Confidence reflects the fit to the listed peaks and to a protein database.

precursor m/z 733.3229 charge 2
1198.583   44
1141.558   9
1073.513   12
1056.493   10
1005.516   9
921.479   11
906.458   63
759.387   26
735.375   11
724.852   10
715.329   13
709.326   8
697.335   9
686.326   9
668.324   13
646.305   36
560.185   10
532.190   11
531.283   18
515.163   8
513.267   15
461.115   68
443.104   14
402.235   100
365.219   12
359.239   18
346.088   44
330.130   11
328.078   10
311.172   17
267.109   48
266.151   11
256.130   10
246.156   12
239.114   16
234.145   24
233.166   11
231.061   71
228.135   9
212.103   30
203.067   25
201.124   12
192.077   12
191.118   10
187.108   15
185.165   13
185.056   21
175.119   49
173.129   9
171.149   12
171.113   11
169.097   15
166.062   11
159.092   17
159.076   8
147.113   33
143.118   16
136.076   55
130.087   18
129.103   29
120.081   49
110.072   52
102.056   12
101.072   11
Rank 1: DDDDVFIDEPASK, probability 99%
Chemical formula: C62H92N14O27
Calculated mass: 1464.6256 Da
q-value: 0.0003
Taxon: Caenorhabditis elegans
Measured neutral mass: 1464.631 Da
Order not fixed by the main ion series: P10-A11
Labelled peaks:
ion	m/z
immonium E	102.056
immonium F	120.081
y(1)-H2O	129.103
y(1)-NH3	130.087
y(1)	147.113
internal AS	159.076
internal PA	169.097
a(2)	203.067
b(2)	231.061
y(2)	234.145
internal PAS	256.130
b(3)-H2O	328.078
internal DDV	330.130
b(3)	346.088
y(4)	402.235
b(4)-H2O	443.104
b(4)	461.115
y(5)-H2O	513.267
y(5)	531.283
a(5)	532.190
b(5)	560.185
y(6)	646.305
y(7)	759.387
y(8)	906.458

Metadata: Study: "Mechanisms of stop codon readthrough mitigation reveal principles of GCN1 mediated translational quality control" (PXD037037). Species listed for the study: Caenorhabditis elegans and Homo sapiens. Worm lysates were used for GFP-Trap or UV-crosslinked biotinylated-probe mRNA pull-down. Bound proteins were digested on-bead with the iST kit (trypsin) and measured label-free on a Q Exactive HF. Cleavage enzyme: trypsin. MS2 spectra: HCD, acquired on Q Exactive HF.